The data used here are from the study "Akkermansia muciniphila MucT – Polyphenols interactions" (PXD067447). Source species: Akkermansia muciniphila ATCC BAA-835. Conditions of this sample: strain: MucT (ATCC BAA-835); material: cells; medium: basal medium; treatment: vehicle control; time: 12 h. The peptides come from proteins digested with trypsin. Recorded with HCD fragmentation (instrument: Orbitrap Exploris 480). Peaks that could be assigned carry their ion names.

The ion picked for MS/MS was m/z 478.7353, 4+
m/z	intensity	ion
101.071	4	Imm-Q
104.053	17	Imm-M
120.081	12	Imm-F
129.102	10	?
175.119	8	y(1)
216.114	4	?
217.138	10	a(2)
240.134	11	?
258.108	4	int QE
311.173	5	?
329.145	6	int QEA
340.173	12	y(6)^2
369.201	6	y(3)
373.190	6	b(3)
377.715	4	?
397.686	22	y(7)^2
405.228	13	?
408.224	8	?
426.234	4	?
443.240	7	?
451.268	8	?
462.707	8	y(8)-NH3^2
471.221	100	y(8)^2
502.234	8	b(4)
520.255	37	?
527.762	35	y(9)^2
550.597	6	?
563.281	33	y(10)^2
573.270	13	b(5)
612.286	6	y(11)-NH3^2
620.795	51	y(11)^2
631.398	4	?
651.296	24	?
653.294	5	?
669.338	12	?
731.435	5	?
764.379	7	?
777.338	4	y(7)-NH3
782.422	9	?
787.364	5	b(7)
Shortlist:
  MLQEAVDALFDN(-nh3)GRHGR 0.70
  something else 0.30
Observed mass: 1910.912 Da